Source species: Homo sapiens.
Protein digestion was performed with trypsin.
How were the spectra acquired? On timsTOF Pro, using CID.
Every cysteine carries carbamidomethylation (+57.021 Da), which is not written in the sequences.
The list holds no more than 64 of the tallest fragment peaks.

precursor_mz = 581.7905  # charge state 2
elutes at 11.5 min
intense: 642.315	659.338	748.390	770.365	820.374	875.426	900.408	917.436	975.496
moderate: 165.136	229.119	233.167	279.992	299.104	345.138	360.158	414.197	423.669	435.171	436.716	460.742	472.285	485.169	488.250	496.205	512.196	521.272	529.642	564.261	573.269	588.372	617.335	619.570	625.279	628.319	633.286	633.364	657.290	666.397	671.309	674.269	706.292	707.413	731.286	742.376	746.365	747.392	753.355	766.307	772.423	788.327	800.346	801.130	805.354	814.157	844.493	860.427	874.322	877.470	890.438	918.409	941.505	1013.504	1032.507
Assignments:
659.338  y6
460.742  y8^2+ +FN
617.335  b5
746.365  b6 +T(+27.99)
860.427  b7 +N
917.436  b8 +G
642.315  y6-NH3
900.408  b8-NH3
414.197  internal IT(+27.99)NG
Top hit: ELFNIT(+27.99)NGAR
Posterior probability: 0.50
Neutral mass: 1161.566 Da